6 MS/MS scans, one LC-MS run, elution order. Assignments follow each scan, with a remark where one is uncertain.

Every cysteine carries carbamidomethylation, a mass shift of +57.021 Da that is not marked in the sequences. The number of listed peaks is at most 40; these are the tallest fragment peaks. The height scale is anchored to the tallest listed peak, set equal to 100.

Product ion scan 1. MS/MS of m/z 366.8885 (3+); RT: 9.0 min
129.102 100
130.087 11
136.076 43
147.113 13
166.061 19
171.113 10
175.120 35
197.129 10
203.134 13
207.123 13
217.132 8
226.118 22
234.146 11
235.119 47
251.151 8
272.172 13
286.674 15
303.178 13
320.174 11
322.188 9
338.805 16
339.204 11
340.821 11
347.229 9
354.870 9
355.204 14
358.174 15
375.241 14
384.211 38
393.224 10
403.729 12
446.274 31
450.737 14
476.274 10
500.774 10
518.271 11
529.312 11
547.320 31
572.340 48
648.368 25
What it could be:
  KALHTTASLR isolated at M+1 [0.90]
PTMs: none; Monoisotopic mass: 1096.6353 Da
Fragment assignments:
384.21  y7-18^2
175.12  y1
547.32  y5
446.27  y4
648.37  y6
375.24  y3
529.31  y5-18
393.22  y7^2
476.27  y9-18^2
322.19  internal-ALH
217.13  b4-17^2

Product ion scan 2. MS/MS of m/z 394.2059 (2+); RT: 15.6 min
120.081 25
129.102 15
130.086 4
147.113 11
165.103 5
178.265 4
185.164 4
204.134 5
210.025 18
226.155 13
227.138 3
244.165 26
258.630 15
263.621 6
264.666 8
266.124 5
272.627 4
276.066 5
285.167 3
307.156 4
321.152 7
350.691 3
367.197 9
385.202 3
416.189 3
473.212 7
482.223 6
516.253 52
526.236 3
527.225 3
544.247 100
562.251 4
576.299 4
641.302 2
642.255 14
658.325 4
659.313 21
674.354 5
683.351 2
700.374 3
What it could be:
  SGDRGAPK [0.99]
PTMs: none; Monoisotopic mass: 786.3984 Da; Precursor error: -1.5 ppm; Specificity: one end was not made by the enzyme
Fragment assignments:
544.25  b6
516.25  a6
244.17  y2
129.10  y1-18
226.16  y2-18
147.11  y1
264.67  y5^2
473.21  b5
321.15  b7^2
263.62  b6-18^2
130.09  y1-17
272.63  b6^2
416.19  b4
227.14  y2-17
527.23  b6-17
385.20  parent-18^2
700.37  y7
350.69  y7^2
285.17  internal-RGA
526.24  b6-18
641.30  b7
683.35  y7-17

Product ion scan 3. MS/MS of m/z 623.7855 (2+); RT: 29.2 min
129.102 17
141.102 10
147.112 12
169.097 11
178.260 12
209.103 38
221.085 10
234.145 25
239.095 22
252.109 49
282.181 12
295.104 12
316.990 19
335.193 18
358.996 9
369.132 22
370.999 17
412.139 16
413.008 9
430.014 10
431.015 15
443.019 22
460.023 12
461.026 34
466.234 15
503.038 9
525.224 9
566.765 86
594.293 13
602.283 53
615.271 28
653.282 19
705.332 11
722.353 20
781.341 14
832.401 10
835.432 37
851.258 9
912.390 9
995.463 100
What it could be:
  (+43.01)-AHCIQQMTSK [0.85]
  none of these [0.15]
PTMs: carbamylation on the N-terminus; Monoisotopic mass: 1245.5594 Da; Precursor error: -2.4 ppm
Fragment assignments:
995.46  y8
566.77  y9^2
252.11  b2
835.43  y7
615.27  parent-17^2
234.15  y2
722.35  y6
653.28  b5
335.19  y3
129.10  y1-18
412.14  b3
466.23  y4
781.34  b6
594.29  y5
147.11  y1
525.22  b4

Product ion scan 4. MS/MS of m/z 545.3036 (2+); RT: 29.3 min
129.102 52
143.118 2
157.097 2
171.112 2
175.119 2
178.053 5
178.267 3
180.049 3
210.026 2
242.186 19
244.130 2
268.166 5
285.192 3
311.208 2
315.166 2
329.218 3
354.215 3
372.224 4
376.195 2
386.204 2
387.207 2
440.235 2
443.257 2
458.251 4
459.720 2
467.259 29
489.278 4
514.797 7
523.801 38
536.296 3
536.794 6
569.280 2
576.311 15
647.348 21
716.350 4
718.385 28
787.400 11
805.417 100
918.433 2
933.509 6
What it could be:
  (+43.01)-LKSAASLNSR [0.85]
  none of these [0.15]
PTMs: carbamylation on the N-terminus; Monoisotopic mass: 1088.5938 Da; Precursor error: -1.1 ppm
Fragment assignments:
805.42  y8
129.10  a1
467.26  y9^2
718.39  y7
647.35  y6
576.31  y5
787.40  y8-18
536.79  parent-17^2
933.51  y9
268.17  b2-17
372.22  b3
489.28  y4
458.25  b9^2
285.19  b2
536.30  parent-18^2
354.22  b3-18
175.12  y1
157.10  b1
443.26  b4
315.17  internal-SLN
376.20  y3
386.20  internal-ASLN

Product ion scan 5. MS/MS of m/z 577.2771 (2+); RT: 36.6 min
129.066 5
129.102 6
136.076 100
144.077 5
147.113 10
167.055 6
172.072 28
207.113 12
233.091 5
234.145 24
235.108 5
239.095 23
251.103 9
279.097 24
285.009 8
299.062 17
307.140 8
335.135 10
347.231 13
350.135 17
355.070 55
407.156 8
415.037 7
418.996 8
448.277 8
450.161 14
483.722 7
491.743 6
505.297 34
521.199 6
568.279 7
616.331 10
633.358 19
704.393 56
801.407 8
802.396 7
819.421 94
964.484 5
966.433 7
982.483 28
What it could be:
  (+43.01)-GAYDAQGTLSK [0.90]
PTMs: carbamylation on the N-terminus; Monoisotopic mass: 1152.5411 Da; Precursor error: -1.3 ppm
Fragment assignments:
136.08  imm Y
819.42  y8
704.39  y7
505.30  y5
172.07  b2
982.48  y9
279.10  internal-YD
234.15  y2
633.36  y6
350.14  internal-AYD
450.16  b4
347.23  y3
207.11  internal-AY-28
335.14  b3
147.11  y1
616.33  y6-17
251.10  internal-YD-28
307.14  a3
801.41  y8-18
448.28  y4
802.40  y8-17
129.10  y1-18
521.20  b5
491.74  y9^2
144.08  a2
235.11  internal-AY

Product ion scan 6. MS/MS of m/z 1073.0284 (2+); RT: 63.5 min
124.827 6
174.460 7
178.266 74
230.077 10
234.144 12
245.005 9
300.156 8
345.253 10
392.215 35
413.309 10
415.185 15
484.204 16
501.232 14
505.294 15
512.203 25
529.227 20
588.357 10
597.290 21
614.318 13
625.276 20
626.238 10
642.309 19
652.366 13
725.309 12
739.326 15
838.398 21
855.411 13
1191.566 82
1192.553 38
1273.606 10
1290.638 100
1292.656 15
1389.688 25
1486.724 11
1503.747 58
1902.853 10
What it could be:
  LGEDNINVVE(-18.01)GNEQFISASK [0.45]
  LGEDNINVVEGNE(-18.01)QFISASK [0.40]
  none of these [0.15]
Fragment assignments, assuming the first:
1290.64  y12
1191.57  y11
1503.75  y14
392.22  y4
1389.69  y13
512.20  b5-17
838.40  b8-17
529.23  b5
625.28  b6-17
642.31  b6
415.19  b4
739.33  b7-17
505.29  y5
501.23  a5
855.41  b8
614.32  a6
652.37  y6
234.14  y2
1486.72  y14-17
1273.61  y12-17
230.08  internal-DN
300.16  b3

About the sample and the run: The biological source of the sample is Mus musculus. The study profiles the protein composition of 80S monosomes purified from nine adult mouse tissues to look for tissue-specific ribosome heterogeneity. It also profiles testes at 1, 2, 3 and 4 weeks after birth to follow ribosome composition during testis development. Protein digestion was performed with trypsin. Tandem mass spectra were obtained on Orbitrap Fusion Lumos by means of HCD fragmentation.